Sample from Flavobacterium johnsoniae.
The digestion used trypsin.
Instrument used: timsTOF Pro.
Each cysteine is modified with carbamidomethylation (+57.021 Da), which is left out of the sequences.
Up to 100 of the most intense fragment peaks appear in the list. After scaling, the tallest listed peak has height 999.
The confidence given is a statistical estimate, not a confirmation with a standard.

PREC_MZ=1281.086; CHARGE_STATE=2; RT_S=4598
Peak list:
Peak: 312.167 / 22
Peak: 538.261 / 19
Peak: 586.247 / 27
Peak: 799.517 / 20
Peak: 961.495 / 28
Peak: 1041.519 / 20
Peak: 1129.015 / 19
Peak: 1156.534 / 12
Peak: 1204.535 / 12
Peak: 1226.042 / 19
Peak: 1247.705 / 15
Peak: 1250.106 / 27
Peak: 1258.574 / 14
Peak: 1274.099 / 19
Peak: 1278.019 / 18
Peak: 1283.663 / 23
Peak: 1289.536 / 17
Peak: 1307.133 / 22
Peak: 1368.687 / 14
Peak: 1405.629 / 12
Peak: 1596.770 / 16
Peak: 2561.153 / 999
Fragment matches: 538.26 (y5) | 1041.52 (y9) | 1156.53 (y10 +D) | 1368.69 (y12 +LV) | 586.25 (b6) | 1405.63 (b13) | 1289.54 (b12-NH3) | 2561.15 (parent)
ID: LGDNADM(+15.99)AM(+15.99)IELVDFNELYNGGK
Match probability: 60%
Also possible: none